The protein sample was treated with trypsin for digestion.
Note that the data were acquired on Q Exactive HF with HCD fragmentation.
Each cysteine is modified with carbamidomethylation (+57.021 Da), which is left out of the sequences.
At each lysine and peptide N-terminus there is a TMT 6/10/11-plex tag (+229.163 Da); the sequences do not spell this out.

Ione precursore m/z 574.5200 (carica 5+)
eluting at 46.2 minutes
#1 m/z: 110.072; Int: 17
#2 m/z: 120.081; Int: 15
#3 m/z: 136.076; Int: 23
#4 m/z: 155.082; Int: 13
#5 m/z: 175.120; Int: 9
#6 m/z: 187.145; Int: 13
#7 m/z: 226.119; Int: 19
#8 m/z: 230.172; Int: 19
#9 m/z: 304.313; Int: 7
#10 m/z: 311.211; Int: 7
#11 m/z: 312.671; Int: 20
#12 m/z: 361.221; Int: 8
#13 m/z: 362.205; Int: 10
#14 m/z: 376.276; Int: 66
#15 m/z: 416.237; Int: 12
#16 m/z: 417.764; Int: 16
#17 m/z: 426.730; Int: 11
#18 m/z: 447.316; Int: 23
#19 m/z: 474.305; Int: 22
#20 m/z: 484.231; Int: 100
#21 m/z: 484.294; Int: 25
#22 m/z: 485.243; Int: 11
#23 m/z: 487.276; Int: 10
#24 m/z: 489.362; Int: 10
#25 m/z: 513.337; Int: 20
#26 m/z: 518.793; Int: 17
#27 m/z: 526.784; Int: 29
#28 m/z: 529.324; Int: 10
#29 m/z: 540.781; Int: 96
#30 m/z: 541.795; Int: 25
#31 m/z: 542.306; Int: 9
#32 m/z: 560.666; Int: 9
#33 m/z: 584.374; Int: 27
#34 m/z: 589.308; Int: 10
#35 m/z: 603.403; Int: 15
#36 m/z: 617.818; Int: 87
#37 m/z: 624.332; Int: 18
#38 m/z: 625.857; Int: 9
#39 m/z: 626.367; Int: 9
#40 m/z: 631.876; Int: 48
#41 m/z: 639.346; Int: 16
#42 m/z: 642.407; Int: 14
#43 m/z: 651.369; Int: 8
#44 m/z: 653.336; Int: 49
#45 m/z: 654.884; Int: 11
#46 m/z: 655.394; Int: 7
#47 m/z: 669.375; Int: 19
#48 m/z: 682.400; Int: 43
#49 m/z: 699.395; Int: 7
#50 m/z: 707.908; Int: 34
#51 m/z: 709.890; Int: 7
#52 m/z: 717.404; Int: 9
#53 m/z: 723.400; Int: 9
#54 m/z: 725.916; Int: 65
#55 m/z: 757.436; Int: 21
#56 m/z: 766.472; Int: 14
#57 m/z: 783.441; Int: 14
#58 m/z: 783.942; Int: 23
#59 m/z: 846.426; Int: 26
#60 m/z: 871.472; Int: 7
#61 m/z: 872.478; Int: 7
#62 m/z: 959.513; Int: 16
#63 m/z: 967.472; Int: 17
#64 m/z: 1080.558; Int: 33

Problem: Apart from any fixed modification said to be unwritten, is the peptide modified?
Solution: None.

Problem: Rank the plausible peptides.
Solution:
  AADHVEDLPGALSTLSDLHAHKL: 99%

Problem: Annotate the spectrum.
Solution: 489.362 is y2 +KL, 417.764 is y5^2 +HAH, 474.305 is y6^2 +L, 631.876 is y9^2 +LSD, 682.400 is y10^2 +T, 725.916 is y11^2 +S, 487.276 is b3 +AAD, 624.332 is b4 +H, 312.671 is b4^2, 723.400 is b5 +V, 362.205 is b5^2, 426.730 is b6^2 +E, 967.472 is b7 +D, 1080.558 is b8 +L, 540.781 is b8^2, 589.308 is b9^2 +P, 617.818 is b10^2 +G, 653.336 is b11^2 +A, 717.404 is y11-NH3^2, 155.082 is int PG, 226.119 is int PGA, 110.072 is imm. H, 230.172 is cleaved tag

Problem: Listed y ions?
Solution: y2, y5, y6, y9, y10 and y11.